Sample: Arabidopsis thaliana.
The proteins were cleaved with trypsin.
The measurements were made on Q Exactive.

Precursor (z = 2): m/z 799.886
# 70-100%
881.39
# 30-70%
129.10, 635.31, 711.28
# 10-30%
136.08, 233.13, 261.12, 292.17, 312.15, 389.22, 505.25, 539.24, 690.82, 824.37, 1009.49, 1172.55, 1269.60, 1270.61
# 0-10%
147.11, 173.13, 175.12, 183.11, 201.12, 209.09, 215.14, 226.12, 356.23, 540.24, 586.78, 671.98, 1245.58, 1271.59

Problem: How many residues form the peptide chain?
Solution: Residues: 14.

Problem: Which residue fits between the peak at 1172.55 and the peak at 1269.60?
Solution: The spacing of 97.05 matches proline (P), whose residue mass is 97.05.

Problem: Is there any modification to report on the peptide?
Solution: Yes, the peptide bears carbamidomethylation on C11.

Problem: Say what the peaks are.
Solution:
- 175.12: y1 +R
- 539.24: y4 +C(cam)FG
- 711.28: y6 +GD
- 824.37: y7 +I
- 881.39: y8 +G
- 1009.49: y9 +K
- 505.25: y9^2
- 1172.55: y10 +Y
- 586.78: y10^2
- 1269.60: y11 +P
- 635.31: y11^2
- 201.12: b2 +LS
- 690.82: y12-18^2
- 183.11: b2-18
- 312.15: b3-18
- 173.13: a2
- 233.13: PY-28 internal
- 261.12: PY internal
- 292.17: YK internal
- 389.22: PYK internal
- 136.08: Imm-Y
- 1270.61: y11 M+1

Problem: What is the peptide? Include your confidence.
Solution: LSEPYKGIGDC(cam)FGR (prob. 0.99)

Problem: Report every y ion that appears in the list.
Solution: y1, y4, y6, y7, y8, y9, y10 and y11.

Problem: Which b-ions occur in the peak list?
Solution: b2.

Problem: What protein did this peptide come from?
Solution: ADP,ATP carrier protein 1, mitochondrial (AAC1, P31167), residues 120 to 133 (other genes whose proteins hold it: 1).

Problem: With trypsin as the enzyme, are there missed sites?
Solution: 1, on the C-terminal side of K6.